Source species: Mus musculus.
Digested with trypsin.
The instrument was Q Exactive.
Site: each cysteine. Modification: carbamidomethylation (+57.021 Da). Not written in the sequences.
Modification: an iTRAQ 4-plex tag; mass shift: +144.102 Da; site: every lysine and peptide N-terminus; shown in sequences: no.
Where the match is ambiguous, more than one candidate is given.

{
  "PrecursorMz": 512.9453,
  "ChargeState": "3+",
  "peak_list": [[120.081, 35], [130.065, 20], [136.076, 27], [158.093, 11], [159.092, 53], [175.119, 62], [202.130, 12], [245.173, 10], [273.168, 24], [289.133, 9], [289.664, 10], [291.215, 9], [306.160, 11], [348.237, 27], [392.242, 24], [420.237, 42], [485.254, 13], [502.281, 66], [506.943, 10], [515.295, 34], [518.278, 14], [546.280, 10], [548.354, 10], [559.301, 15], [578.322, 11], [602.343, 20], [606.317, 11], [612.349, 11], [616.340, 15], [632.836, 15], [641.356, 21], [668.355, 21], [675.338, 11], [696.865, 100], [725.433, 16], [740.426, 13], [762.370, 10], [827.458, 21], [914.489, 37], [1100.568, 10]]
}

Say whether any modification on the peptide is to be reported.
No, none.

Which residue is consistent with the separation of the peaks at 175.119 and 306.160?
That is a gap of 131.041, so it matches methionine (M) (residue mass 131.040).

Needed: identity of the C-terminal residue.
That is arginine (R).

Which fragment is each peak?
175.119: y1+
306.160: y2+
502.281: y4+
559.301: y9++
632.836: y10++
668.355: y11++
202.130: b1+
273.168: b2+
420.237: b3+
606.317: b4+
518.278: b8++
616.340: b10++
158.093: y1-NH3+
289.133: y2-NH3+
485.254: y4-NH3+
641.356: y5-NH3+
740.426: y6-NH3+
827.458: y7-NH3+
914.489: y8-NH3+
1100.568: y9-NH3+
675.338: b5-H2O+
762.370: b6-H2O+
245.173: a2+
392.242: a3+
578.322: a4+
506.943: precursor-H2O+++
120.081: immonium F
159.092: immonium W

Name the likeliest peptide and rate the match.
GAFWSSVRPVMR (0.99)

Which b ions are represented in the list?
b1, b2, b3, b4, b8 and b10.

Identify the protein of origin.
Mitochondria-eating protein (Spata18, Q0P557), residues 490 to 501.

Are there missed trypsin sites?
No, none.

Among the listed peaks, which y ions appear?
y1, y2, y4, y9, y10 and y11.